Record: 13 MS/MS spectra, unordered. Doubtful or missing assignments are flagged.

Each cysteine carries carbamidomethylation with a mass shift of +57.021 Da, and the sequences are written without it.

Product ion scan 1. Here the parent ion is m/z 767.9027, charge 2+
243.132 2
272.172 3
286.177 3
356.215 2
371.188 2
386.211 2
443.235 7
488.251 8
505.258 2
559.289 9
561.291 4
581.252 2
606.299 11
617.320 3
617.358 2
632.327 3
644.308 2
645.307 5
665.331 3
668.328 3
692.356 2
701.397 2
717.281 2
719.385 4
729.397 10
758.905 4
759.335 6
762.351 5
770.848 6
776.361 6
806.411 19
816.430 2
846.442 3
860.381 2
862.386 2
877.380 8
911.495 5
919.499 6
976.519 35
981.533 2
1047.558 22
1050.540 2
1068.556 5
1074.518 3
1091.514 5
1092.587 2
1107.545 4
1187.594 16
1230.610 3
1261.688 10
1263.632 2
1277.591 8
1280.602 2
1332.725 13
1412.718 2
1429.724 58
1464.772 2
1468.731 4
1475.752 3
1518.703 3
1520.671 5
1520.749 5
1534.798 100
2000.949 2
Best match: AMAK[hydroxyisobutyryl]AGLSLYGNPR
Est. probability: 90%
Share of listed intensity explained: 57% | Backbone bonds with an ion: 11 of 13 | Precursor neutral mass: 1533.791 Da | Order not shown by the fragments: A1-M2, P13-R14
Matched peaks: 1534.798 parent | 976.519 y9 | 1047.558 y10 | 806.411 y7 | 1332.725 y12 | 606.299 y5 | 729.397 b7 | 1261.688 y11 | 559.289 b5 | 488.251 b4 | 443.235 y4 | 919.499 y8 | 911.495 b9-H2O | 758.905 parent-H2O++ | 719.385 y6 | 632.327 b12++ | 272.172 y2 | 701.397 a7 | 1263.632 b12 | 816.430 b8 | 386.211 y3 | 1092.587 b10

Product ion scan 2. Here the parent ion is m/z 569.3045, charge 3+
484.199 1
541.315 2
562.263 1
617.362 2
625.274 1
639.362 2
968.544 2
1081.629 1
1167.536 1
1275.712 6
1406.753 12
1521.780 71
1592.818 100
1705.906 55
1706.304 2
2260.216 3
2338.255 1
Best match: IADMGHLK[hydroxyisobutyryl]YYLAPK
Est. probability: 30%
Precursor neutral mass: 1704.892 Da
Matched peaks: 1592.818 y13 | 1521.780 y12 | 1705.906 parent | 1406.753 y11 | 1275.712 y10 | 968.544 y7 | 541.315 y8++ | 625.274 b6 | 1081.629 y8

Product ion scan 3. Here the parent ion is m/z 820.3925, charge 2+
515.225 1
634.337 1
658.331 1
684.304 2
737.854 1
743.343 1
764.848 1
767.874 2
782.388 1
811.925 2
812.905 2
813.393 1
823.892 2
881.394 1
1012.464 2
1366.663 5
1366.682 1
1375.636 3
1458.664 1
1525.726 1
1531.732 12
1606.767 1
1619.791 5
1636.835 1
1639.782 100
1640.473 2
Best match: ICGPSLK[hydroxyisobutyryl]NNYMEK
Est. probability: 35%
Precursor neutral mass: 1638.770 Da
Matched peaks: 1639.782 parent | 1366.663 y11 | 1012.464 y7 | 684.304 y5 | 515.225 b5

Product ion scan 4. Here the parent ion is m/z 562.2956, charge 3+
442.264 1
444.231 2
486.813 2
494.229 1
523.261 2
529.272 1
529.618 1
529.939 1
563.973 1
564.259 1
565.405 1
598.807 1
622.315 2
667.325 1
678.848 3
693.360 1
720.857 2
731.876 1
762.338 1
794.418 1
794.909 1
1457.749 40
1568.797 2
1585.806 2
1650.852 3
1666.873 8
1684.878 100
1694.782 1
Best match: VQTLLQDHK[hydroxyisobutyryl]HHDK
Est. probability: 30%
Other contenders: VQTLLQDHKHHDK[hydroxyisobutyryl] (5%)
Precursor neutral mass: 1683.865 Da
Matched peaks, taking the likeliest candidate: 1684.878 parent | 1457.749 y11 | 678.848 y10++ | 1585.806 y12 | 1568.797 y12-NH3 | 622.315 y9++ | 444.231 y6++ | 720.857 y11-NH3++ | 529.272 y12+++ | 442.264 b4

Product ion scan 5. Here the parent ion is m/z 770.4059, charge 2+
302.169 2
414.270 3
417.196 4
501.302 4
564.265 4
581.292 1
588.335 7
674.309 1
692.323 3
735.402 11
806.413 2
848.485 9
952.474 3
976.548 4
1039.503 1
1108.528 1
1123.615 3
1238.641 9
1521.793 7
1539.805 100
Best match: SK[hydroxyisobutyryl]DFQLFSSPLGK
Est. probability: 85%
Share of listed intensity explained: 94% | Backbone bonds with an ion: 8 of 12 | Protein match: Serotransferrin (Tf, Q921I1) | Precursor neutral mass: 1538.797 Da | Order not shown by the fragments: S1-K2, P10-K13
Matched peaks: 1539.805 parent | 735.402 y7 | 848.485 y8 | 1238.641 y11 | 588.335 y6 | 976.548 y9 | 417.196 b3 | 564.265 b4 | 501.302 y5 | 692.323 b5 | 1123.615 y10 | 414.270 y4 | 952.474 b7 | 302.169 b2 | 674.309 b5-H2O | 1039.503 b8 | 1108.528 b9-H2O

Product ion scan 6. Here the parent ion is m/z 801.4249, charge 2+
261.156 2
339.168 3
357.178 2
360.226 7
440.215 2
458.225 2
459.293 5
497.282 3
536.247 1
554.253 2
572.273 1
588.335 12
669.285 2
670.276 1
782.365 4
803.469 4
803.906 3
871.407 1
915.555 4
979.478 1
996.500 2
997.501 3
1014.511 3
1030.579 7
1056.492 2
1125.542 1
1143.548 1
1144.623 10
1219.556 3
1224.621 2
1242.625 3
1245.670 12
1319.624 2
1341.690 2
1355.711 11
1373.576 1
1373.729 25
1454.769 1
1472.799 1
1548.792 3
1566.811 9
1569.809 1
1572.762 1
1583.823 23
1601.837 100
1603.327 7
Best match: EVQTNDLK[hydroxyisobutyryl]EVVNK
Est. probability: 90%
Share of listed intensity explained: 76% | Backbone bonds with an ion: 10 of 12 | Precursor neutral mass: 1600.835 Da | Order not shown by the fragments: L7-K8, N12-K13
Matched peaks: 1601.837 parent | 1373.729 y11 | 588.335 y5 | 1245.670 y10 | 1355.711 y11-H2O | 1144.623 y9 | 1030.579 y8 | 360.226 y3 | 459.293 y4 | 782.365 b7-H2O | 915.555 y7 | 1242.625 b10 | 1014.511 b8 | 339.168 b3-H2O | 440.215 b4-H2O | 554.253 b5-H2O | 669.285 b6-H2O | 1341.690 b11 | 357.178 b3 | 458.225 b4 | 261.156 y2 | 996.500 b8-H2O | 1224.621 b10-H2O | 1125.542 b9-H2O | 1143.548 b9 | 572.273 b5 | 1472.799 y12

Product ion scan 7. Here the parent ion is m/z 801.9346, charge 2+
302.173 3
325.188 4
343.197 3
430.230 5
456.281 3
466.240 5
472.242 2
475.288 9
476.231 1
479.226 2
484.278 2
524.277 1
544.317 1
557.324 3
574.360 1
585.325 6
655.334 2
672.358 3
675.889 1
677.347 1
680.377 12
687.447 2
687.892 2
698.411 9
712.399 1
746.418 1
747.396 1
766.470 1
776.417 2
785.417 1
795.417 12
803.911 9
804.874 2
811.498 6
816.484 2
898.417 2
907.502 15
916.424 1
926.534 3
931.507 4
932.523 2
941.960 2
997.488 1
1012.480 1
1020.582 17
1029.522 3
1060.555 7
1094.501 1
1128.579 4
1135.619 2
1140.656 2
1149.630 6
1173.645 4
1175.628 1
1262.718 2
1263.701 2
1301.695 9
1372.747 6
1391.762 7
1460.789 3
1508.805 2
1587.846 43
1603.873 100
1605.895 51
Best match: SK[hydroxyisobutyryl]QLEDELVSLQK
Est. probability: 90%
Share of listed intensity explained: 16% | Backbone bonds with an ion: 8 of 12 | Protein match: Tropomyosin alpha-1 chain (Tpm1, P58771) | Precursor neutral mass: 1601.855 Da | Order not shown by the fragments: S1-K2, S10-K13
Matched peaks: 1301.695 y11 | 475.288 y4 | 1060.555 y9 | 430.230 b3 | 1173.645 y10 | 931.507 y8 | 1128.579 b9 | 557.324 y5-NH3 | 1029.522 b8 | 302.173 b2 | 672.358 b5 | 687.447 y6 | 816.484 y7 | 655.334 b5-NH3 | 898.417 b7-H2O | 574.360 y5 | 916.424 b7 | 1012.480 b8-NH3

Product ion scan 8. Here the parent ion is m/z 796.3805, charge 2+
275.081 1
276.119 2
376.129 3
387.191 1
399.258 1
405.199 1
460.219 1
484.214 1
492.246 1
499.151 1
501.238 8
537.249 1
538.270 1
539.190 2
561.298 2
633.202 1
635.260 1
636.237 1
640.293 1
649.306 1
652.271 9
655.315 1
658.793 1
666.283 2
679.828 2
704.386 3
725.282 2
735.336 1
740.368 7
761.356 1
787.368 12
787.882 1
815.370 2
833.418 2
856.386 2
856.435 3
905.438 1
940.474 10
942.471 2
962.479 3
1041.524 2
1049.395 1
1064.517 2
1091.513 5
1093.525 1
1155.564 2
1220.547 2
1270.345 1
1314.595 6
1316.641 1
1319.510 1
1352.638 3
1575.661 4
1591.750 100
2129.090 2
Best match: YLCNTPQK[hydroxyisobutyryl]PNDR
Est. probability: 40%
Precursor neutral mass: 1590.746 Da
Matched peaks: 1591.750 parent | 787.368 parent-H2O++ | 940.474 y7 | 652.271 b5 | 501.238 y4 | 1091.513 b8 | 376.129 int(CNT) | 1041.524 y8 | 1155.564 y9 | 537.249 b8-H2O++ | 484.214 y4-NH3

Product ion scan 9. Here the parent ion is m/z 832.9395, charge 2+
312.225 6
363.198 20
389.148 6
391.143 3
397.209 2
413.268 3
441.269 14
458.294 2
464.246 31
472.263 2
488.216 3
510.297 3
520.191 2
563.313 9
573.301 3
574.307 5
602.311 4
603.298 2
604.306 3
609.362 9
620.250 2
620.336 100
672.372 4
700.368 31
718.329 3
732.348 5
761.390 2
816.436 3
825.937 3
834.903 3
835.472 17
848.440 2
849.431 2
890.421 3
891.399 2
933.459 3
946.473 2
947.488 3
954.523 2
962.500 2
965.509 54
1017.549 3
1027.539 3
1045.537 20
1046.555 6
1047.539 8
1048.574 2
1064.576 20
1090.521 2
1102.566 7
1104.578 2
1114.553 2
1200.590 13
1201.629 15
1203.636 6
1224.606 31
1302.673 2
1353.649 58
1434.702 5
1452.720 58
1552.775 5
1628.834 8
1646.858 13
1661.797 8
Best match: LVVECVMK[hydroxyisobutyryl]GVTSTR
Est. probability: 90%
Share of listed intensity explained: 77% | Backbone bonds with an ion: 9 of 13 | Protein match: Fatty acid-binding protein, adipocyte (Fabp4, P04117) | Precursor neutral mass: 1663.864 Da | Order not shown by the fragments: L1-V2, M7-K8, S12-R14
Matched peaks: 620.336 y6 | 1353.649 y11 | 1452.720 y12 | 965.509 y8 | 700.368 b6 | 1224.606 y10 | 464.246 y4 | 363.198 y3 | 1064.576 y9 | 1045.537 b8 | 1201.629 b10 | 441.269 b4 | 563.313 y5 | 1047.539 y9-NH3 | 1102.566 b9 | 1046.555 y9-H2O | 389.148 int(VEC) | 312.225 b3 | 1434.702 y12-H2O | 672.372 a6 | 488.216 int(VVEC) | 1017.549 a8 | 391.143 int(CVM) | 1027.539 b8-H2O | 947.488 y8-H2O | 1302.673 b11 | 520.191 int(ECVM)

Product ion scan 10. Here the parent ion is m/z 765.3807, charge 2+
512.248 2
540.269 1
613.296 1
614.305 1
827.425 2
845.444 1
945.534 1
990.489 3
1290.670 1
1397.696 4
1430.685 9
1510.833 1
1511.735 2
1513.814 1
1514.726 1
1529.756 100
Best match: VPDDIYK[hydroxyisobutyryl]THLEN
Est. probability: 90%
Share of listed intensity explained: 92% | Backbone bonds with an ion: 6 of 11 | Protein match: 26S proteasome non-ATPase regulatory subunit 2 (Psmd2, Q8VDM4) | Precursor neutral mass: 1528.747 Da | Order not shown by the fragments: P2-I5, H9-E11
Matched peaks: 1529.756 parent | 1430.685 y11 | 1397.696 b11 | 990.489 y7 | 512.248 y4 | 827.425 y6 | 613.296 y5 | 540.269 b5

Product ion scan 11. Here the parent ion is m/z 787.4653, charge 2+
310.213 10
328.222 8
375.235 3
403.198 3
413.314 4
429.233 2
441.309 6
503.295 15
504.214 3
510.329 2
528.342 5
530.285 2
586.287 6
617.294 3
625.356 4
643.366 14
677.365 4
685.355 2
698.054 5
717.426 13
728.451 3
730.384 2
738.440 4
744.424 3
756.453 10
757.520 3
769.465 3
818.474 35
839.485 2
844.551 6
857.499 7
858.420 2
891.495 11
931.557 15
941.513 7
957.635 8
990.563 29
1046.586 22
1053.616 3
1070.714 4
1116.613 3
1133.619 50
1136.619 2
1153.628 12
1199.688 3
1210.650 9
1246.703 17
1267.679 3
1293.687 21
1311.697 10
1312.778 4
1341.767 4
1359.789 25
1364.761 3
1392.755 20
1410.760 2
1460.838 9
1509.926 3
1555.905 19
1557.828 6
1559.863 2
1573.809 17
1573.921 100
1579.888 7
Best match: IM[Oxidation]NEILSGIKILK[hydroxyisobutyryl]
Est. probability: 35%
Other contenders: LLTLSLPLFDKDAK (25%)
Precursor neutral mass: 1572.916 Da
Matched peaks, taking the likeliest candidate: 1573.921 parent | 1460.838 y12 | 328.222 y2-H2O | 957.635 y8 | 441.309 y3-H2O | 844.551 y7 | 1341.767 b12 | 1070.714 y9 | 617.294 b5 | 504.214 b4 | 757.520 y6 | 730.384 b6

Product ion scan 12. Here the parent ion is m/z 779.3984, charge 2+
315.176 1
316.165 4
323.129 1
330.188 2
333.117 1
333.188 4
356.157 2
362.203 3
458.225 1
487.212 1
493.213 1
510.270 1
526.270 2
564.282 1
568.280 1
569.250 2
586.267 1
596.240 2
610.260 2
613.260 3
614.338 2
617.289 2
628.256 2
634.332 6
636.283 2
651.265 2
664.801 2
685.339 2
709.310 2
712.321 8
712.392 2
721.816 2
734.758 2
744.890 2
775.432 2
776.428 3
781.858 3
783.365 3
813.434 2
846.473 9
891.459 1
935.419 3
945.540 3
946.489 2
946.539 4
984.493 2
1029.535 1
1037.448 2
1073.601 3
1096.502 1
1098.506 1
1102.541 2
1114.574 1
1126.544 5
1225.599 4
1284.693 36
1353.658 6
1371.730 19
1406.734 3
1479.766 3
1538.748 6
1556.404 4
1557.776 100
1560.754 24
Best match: DASPNQVAEK[hydroxyisobutyryl]VASR
Est. probability: 85%
Share of listed intensity explained: 34% | Backbone bonds with an ion: 8 of 13 | Protein match: ER membrane protein complex subunit 8 (Emc8, O70378) | Precursor neutral mass: 1556.782 Da | Order not shown by the fragments: D1-A2, P4-N5, E9-K10, A12-R14
Matched peaks: 1284.693 y11 | 1371.730 y12 | 846.473 y7 | 712.321 b7 | 634.332 y11-NH3++ | 1126.544 b10 | 1225.599 b11 | 316.165 y3-NH3 | 333.188 y3 | 783.365 b8 | 613.260 b6 | 945.540 y8 | 1073.601 y9 | 596.240 b6-NH3 | 775.432 y6 | 315.176 y3-H2O | 510.270 int(PNQVA)

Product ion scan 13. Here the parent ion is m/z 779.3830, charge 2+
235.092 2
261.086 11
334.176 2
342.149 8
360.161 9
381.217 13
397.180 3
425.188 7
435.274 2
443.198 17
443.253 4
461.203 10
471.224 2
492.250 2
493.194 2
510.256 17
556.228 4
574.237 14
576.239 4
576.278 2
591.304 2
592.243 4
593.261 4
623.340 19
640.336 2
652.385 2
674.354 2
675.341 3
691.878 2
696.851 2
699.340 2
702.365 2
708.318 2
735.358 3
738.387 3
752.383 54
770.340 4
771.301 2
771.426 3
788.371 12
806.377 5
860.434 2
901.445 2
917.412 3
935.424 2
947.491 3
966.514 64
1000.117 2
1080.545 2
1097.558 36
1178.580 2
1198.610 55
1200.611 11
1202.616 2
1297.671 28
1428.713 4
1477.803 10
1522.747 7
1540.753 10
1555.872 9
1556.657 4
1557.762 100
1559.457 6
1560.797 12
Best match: EMVTMK[hydroxyisobutyryl]ELEFSK
Est. probability: 90%
Share of listed intensity explained: 76% | Backbone bonds with an ion: 9 of 11 | Protein match: ATP-dependent zinc metalloprotease YME1L1 (Yme1l1, O88967) | Precursor neutral mass: 1556.751 Da | Order not shown by the fragments: F10-K12
Matched peaks: 1557.762 parent | 966.514 y7 | 1198.610 y9 | 752.383 y6 | 1097.558 y8 | 1297.671 y10 | 623.340 y5 | 510.256 y4 | 443.198 b4-H2O | 574.237 b5-H2O | 381.217 y3 | 788.371 b6-H2O | 261.086 b2 | 461.203 b4 | 360.161 b3 | 342.149 b3-H2O | 806.377 b6 | 1428.713 y11 | 592.243 b5 | 917.412 b7-H2O | 735.358 y6-NH3 | 640.336 y10-H2O++ | 935.424 b7 | 1080.545 y8-NH3 | 492.250 y4-H2O

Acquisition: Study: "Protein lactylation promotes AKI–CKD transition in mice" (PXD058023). The sample is from Mus musculus. Proteolysis: trypsin. Tandem mass spectra were obtained on timsTOF Pro. The software merged each recognised isotope cluster into one peak at charge 1.